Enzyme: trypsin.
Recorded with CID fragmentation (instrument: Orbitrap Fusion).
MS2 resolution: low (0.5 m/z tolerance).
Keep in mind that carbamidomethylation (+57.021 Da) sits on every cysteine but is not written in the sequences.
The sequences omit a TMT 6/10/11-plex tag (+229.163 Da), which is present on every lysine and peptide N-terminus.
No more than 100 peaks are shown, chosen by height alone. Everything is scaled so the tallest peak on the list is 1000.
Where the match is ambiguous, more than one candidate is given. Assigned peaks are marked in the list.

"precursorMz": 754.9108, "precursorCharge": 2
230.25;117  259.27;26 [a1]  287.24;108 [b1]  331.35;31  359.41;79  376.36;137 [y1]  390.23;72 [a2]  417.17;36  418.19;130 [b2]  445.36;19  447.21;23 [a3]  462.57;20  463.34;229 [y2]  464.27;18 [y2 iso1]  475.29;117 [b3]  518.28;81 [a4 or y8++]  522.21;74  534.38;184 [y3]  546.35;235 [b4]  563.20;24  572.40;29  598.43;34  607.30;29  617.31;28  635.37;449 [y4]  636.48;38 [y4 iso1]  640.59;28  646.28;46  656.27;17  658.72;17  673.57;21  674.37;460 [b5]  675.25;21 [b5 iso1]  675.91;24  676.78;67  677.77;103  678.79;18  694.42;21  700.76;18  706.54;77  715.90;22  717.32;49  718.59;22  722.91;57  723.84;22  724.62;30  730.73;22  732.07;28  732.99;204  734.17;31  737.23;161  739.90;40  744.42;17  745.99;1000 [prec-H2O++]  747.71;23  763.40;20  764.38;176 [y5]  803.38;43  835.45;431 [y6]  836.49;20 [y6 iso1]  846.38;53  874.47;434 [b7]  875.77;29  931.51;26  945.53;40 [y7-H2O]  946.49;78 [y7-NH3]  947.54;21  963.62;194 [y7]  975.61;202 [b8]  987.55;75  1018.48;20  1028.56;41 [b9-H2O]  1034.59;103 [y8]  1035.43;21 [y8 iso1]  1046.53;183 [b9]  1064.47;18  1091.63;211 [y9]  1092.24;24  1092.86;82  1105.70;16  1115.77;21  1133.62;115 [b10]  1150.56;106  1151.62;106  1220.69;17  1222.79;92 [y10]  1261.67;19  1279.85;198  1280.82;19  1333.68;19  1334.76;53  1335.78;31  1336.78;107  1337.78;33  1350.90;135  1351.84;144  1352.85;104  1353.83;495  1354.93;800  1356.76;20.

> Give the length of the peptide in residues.
A total of 11 residues.

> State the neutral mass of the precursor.
A neutral mass of 1507.807 Da follows from (m/z − 1.00728) × 2.

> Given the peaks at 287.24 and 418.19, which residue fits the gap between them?
The peaks are 130.95 apart, matching methionine (M) with residue mass 131.04.

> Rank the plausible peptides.
GMGAQAETASK
Match confidence: very high, 99%
Other contenders: none

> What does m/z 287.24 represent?
The peak at m/z 287.24 comes from b1, that is, the first residue (G), charge 1+.

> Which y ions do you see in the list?
y1, y2, y3, y4, y5, y6, y7, y8, y9 and y10.

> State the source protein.
U3 small nucleolar RNA-associated protein 18 (PAPYR_4973, A0ABQ8UPA9), residues 127 to 137.

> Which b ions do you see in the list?
b1, b2, b3, b4, b5, b7, b8, b9 and b10.